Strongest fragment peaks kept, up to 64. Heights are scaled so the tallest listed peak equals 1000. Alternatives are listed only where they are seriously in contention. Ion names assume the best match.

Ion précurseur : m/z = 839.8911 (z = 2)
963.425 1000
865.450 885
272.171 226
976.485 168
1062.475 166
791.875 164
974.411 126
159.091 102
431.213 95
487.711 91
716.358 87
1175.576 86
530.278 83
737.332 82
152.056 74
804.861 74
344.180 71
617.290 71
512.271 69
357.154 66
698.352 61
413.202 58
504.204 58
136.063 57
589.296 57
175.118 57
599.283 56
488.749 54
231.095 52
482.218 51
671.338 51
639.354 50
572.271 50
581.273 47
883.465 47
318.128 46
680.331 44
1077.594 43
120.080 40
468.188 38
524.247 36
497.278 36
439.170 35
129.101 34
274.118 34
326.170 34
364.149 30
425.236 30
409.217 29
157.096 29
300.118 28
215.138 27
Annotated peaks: 175.118 -> y1 +R, 272.171 -> y2 +P, 439.170 -> y3 +S(+79.97), 737.332 -> y6 +GLQ, 963.425 -> y8 +PE, 482.218 -> y8²⁺, 1175.576 -> y10 +LV, 274.118 -> b2 +WS, 504.204 -> b4 +TE, 617.290 -> b5 +L, 716.358 -> b6 +V, 639.354 -> y6-H3PO4, 865.450 -> y8-H3PO4, 1077.594 -> y10-H3PO4, 357.154 -> b3-H2O, 599.283 -> b5-H2O, 698.352 -> b6-H2O, 589.296 -> a5, 231.095 -> internal-TE, 300.118 -> internal-STE-H2O, 318.128 -> internal-STE, 326.170 -> internal-VPE, 344.180 -> internal-TEL, 431.213 -> internal-STEL, 159.091 -> Imm-W
Proposed sequence: WSTELVPEGLQS(+79.97)PR
Reliability: 0.99
PTMs: phosphorylation on S12
Elemental formula: C71H112N19O26P
Explained intensity: 66%
Cleavages seen: 8 of 13
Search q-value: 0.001
Species: Homo sapiens
Observed mass: 1677.768 Da
Stretches of unproven order: W1-S2, T3-E4, P7-E8, G9-Q11

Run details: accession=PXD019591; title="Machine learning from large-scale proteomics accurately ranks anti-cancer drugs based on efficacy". Taxonomy: Homo sapiens. Sample conditions: material: cancer cell line. Proteins were subjected to digestion with trypsin. Recorded on Q Exactive Plus.